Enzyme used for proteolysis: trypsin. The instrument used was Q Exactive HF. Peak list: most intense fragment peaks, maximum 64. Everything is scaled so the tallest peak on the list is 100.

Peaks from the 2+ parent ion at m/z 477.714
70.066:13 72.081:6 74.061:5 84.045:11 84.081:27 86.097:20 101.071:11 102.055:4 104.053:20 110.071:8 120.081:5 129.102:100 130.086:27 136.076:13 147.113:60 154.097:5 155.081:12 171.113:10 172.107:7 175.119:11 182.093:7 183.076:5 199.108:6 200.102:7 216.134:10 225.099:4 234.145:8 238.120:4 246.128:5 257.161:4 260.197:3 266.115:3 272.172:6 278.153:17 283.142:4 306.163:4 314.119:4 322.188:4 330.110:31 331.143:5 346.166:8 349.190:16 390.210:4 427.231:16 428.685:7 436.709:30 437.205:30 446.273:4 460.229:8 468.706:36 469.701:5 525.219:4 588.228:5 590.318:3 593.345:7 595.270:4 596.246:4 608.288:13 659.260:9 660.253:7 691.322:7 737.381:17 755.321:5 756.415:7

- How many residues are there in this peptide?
  It has 8 residues.

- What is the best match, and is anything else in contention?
  QAM[Oxidation]MQAMK
Chance of being right: 95%
Other possibilities: QAMM[Oxidation]QAMK, probability 5%

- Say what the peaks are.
  147.113 → y1
278.153 → y2
349.190 → y3
608.288 → y5
755.321 → y6
200.102 → b2
129.102 → y1-18
130.086 → y1-17
691.322 → y6-64
182.093 → b2-18
183.076 → b2-17
283.142 → b3-64
330.110 → b3-17
588.228 → b5-18
659.260 → b6-18
660.253 → b6-17
101.071 → a1
172.107 → a2
468.706 → p-18^2
331.143 → int(MQA)
84.045 → imm(Q-17)
84.081 → imm(K-17)
104.053 → imm(M)

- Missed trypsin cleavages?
  The peptide contains none.

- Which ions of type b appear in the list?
  b2.

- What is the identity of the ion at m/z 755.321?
  The ion y6 accounts for m/z 755.321: the last 6 residues (MMQAMK), charge 1+.